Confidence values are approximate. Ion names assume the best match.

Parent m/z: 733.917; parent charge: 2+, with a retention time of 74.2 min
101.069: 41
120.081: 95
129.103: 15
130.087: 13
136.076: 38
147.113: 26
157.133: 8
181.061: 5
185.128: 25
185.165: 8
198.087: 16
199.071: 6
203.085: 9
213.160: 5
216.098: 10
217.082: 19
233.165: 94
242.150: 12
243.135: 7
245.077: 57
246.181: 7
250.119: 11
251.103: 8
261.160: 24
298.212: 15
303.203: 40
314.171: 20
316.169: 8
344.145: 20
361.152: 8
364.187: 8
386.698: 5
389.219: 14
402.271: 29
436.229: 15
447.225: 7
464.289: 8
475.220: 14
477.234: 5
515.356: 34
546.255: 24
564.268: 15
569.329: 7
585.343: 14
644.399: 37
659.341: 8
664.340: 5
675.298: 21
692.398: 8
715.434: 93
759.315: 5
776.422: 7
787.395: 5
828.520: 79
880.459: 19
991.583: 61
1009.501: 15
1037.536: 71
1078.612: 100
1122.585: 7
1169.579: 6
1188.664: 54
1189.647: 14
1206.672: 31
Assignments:
120.081: imm(F)
129.103: y1-H2O
130.087: y1-NH3
136.076: imm(Y)
147.113: y1
157.133: LA-CO internal
185.128: LA internal
185.165: LV-CO internal
198.087: QS-H2O internal
213.160: LV internal
216.098: QS internal
233.165: a2
242.150: LQ internal
243.135: EL internal
246.181: y2
251.103: SY internal
261.160: b2
303.203: y3
314.171: LAE internal
364.187: SYL internal
389.219: b3
402.271: y4
477.234: YLAE internal
515.356: y5
644.399: y6
715.434: y7
828.520: y8
991.583: y9
1078.612: y10
1188.664: y11-H2O
1189.647: y11-NH3
1206.672: y11
Proposed sequence: FLQSYLAELVGVK (prob. 0.99)
PTMs: none
Chemical formula: C70H111N15O19
Theoretical neutral mass: 1465.8181 Da
Bonds covered: 11 of 12
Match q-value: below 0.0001
From protein: beta-N-acetylhexosaminidase (FUT82_07365, A0A0B7GSA8)
Position in protein: 43-55
Order not fixed by the main ion series: F1-L2
Probable second peptide in the scan: DEVIEGMIDFAVK (2+, m/z 733.37): b2 245.077, b3 344.145, y4 464.289, y6 692.398, y8 880.459, y9 1009.501, y10 1122.585

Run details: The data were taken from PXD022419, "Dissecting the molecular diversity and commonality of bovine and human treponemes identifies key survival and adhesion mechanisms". The sample: organism: Treponema phagedenis; material: cell pellet. The peptides result from digestion with trypsin. Instrument used: Q Exactive.